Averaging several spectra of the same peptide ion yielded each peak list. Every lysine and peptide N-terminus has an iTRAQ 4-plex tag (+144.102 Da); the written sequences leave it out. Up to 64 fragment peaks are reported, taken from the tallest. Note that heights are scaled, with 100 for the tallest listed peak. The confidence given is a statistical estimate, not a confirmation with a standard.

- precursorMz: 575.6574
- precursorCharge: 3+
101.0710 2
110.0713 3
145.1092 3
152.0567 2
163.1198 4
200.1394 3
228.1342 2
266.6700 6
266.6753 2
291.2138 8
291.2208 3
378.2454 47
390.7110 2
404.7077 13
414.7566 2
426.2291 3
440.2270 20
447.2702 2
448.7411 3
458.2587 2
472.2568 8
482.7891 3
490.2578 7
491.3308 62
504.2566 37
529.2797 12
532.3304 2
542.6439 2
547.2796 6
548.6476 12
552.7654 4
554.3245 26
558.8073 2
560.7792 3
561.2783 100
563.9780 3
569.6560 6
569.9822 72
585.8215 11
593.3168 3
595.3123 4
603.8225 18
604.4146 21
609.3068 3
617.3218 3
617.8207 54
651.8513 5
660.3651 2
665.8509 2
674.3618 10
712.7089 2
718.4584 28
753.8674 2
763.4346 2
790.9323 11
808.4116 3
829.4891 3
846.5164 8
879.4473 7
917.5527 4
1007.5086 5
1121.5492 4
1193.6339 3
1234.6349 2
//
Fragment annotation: imm Q at 101.0710, cleaved tag at 145.1092, int. NL-CO at 200.1394, int. NL at 228.1342, b2++ at 266.6700, y1 at 291.2138, y2 at 378.2454, b4++ at 404.7077, y6-H2O++ at 414.7566, b5++ at 440.2270, y3 at 491.3308, b6++ at 504.2566, b2 at 532.3304, b7-NH3++ at 552.7654, p-CH4SO+++ at 554.3245, b7++ at 561.2783, p-H2O+++ at 569.6560, p-NH3+++ at 569.9822, y4 at 604.4146, b8-NH3++ at 609.3068, b8++ at 617.8207, b9-NH3++ at 665.8509, b9++ at 674.3618, y5 at 718.4584, b4 at 808.4116, y6-NH3 at 829.4891, y6 at 846.5164, b5 at 879.4473, y7 at 917.5527, b6 at 1007.5086, b7 at 1121.5492, y9 at 1193.6339, b8 at 1234.6349
Top candidate: KDM(+15.99)EAQNLISK
Match probability: 99%
Modified residues: oxidation on M3 | Elemental formula: C65[13C]9H129N18[15N]3O23S | Bonds covered: 8 of 10

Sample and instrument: organism=Plasmodium falciparum. Which fragmentation method? HCD.